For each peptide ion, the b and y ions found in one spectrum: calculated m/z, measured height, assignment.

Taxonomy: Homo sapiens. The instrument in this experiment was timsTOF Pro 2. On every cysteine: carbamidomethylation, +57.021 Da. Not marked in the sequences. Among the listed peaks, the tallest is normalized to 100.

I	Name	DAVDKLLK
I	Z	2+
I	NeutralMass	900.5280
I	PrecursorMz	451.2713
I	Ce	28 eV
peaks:
260.197(55) y2
286.140(37) b3
373.281(31) y3
501.376(62) y4
616.403(45) y5
642.346(40) b6
715.471(91) y6
755.430(47) b7
786.508(100) y7

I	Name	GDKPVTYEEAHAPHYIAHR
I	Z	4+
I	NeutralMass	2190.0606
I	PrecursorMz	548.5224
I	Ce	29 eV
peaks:
301.151(65) b3
383.215(51) y3
496.299(31) y4
497.272(88) b5
586.807(80) y10(2+)
598.320(31) b6
651.329(61) y11(2+)
659.362(100) y5
715.850(81) y12(2+)
796.421(55) y6
797.381(88) y13(2+)
847.905(24) y14(2+)
848.392(69) b15(2+)
890.425(17) b8
893.474(33) y7
964.511(49) y8
1019.468(61) b9

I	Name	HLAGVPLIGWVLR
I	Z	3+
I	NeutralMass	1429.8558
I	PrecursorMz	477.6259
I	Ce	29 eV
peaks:
288.203(69) y2
379.209(90) b4
387.271(65) y3
477.300(91) y8(2+)
478.277(100) b5
555.345(24) y10(2+)
573.351(56) y4
575.330(49) b6
630.372(86) y5
688.414(67) b7
743.456(58) y6
801.498(41) b8
856.540(51) y7
858.520(58) b9
953.593(56) y8

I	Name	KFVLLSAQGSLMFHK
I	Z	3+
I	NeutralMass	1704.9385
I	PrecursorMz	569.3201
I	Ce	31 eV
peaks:
276.171(50) b2
284.172(37) y2
344.723(82) b6(2+)
375.239(36) b3
431.240(66) y3
474.242(74) y8(2+)
488.323(4) b4
562.281(60) y4
601.407(63) b5
609.819(71) y11(2+)
675.365(40) y5
688.439(100) b6
715.895(65) y13(2+)
759.476(51) b7
762.397(37) y6
789.429(49) y14(2+)
819.418(92) y7
887.535(37) b8
947.477(40) y8
1018.514(65) y9
1105.546(59) y10

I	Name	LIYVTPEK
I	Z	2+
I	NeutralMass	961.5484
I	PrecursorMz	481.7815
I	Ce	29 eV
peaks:
227.175(49) b2
276.155(28) y2
373.208(18) y3
474.256(21) y4
573.324(67) y5
687.408(33) b6
736.388(100) y6
816.450(22) b7
849.472(16) y7

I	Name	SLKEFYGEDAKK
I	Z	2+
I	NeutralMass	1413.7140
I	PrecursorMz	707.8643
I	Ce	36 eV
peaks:
346.245(72) y3
590.314(51) y5
810.399(100) y7
957.468(97) y8
1069.484(28) b9
1086.510(74) y9
1268.616(40) b11

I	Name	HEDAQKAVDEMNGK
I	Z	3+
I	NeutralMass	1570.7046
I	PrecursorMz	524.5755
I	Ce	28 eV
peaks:
382.136(54) b3
390.685(37) b7(2+)
440.220(100) b8(2+)
449.218(73) y4
453.173(27) b4
578.260(55) y5
581.231(56) b5
595.795(65) y11(2+)
627.775(54) b11(2+)
653.309(62) y12(2+)
693.287(59) y6
709.326(58) b6
713.307(37) b13(2+)
717.830(42) y13(2+)
792.356(34) y7
863.393(38) y8